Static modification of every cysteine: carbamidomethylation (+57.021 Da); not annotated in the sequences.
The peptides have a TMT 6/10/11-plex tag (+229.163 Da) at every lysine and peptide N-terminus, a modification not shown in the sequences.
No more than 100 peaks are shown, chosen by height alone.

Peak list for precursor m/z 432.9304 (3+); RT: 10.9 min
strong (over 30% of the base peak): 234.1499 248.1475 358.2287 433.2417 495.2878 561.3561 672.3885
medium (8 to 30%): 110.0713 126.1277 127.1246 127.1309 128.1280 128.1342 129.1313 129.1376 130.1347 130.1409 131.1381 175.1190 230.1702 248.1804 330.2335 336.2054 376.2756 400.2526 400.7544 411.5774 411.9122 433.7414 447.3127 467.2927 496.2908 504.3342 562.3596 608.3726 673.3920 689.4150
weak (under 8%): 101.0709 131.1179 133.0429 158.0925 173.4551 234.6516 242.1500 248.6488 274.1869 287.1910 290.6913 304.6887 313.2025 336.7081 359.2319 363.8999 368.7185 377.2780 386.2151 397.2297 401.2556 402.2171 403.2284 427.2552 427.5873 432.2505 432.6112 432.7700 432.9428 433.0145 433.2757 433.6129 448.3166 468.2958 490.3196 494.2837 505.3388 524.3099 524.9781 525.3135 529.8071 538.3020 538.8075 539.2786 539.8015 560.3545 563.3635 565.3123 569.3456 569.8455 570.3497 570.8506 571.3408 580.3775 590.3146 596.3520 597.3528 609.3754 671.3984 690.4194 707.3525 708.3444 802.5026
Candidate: GAHLQGGAK
Estimated confidence: confident
Mods: only the fixed ones
Formula: C51[13C]8H99N15[15N]2O15
Calculated monoisotopic mass: 1295.7716 Da
Explained intensity: 71%
Cleavages seen: 8 of 8
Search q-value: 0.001
Specificity: one end was not made by the enzyme
Residues whose order the peaks leave open: none
Identified fragments:
m/z 376.2756: y1
m/z 447.3127: y2
m/z 504.3342: y3
m/z 561.3561: y4
m/z 689.4150: y5
m/z 802.5026: y6
m/z 287.1910: b1
m/z 358.2287: b2
m/z 495.2878: b3
m/z 248.1475: b3++
m/z 608.3726: b4
m/z 304.6887: b4++
m/z 368.7185: b5++
m/z 397.2297: b6++
m/z 672.3885: y5-NH3
m/z 330.2335: a2
m/z 467.2927: a3
m/z 580.3775: a4
m/z 427.2552: p-NH3+++
m/z 242.1500: int(LQ)
m/z 101.0709: imm. Q
m/z 110.0713: imm. H
m/z 230.1702: intact tag
m/z 126.1277: tag reporter
m/z 127.1246: tag reporter
m/z 127.1309: tag reporter
m/z 128.1280: tag reporter
m/z 128.1342: tag reporter
m/z 129.1313: tag reporter
m/z 129.1376: tag reporter
m/z 130.1347: tag reporter
m/z 130.1409: tag reporter
m/z 131.1381: tag reporter
m/z 248.6488: b3++ 13C
m/z 359.2319: b2 13C
m/z 377.2780: y1 13C
m/z 427.5873: p-NH3+++ 13C
m/z 448.3166: y2 13C
m/z 468.2958: a3 13C
m/z 496.2908: b3 13C
m/z 505.3388: y3 13C
m/z 562.3596: y4 13C
m/z 563.3635: y4 13C2
m/z 609.3754: b4 13C
m/z 673.3920: y5-NH3 13C
m/z 690.4194: y5 13C

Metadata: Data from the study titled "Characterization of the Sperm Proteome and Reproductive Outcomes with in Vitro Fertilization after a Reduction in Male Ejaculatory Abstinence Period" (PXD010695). Source species: Homo sapiens. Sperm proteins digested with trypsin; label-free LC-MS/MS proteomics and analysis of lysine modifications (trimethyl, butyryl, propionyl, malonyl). Conditions of this sample: material: sperm from semen; clinical group: normal. The enzyme used for digestion was trypsin. Data were collected with HCD fragmentation on Orbitrap Fusion.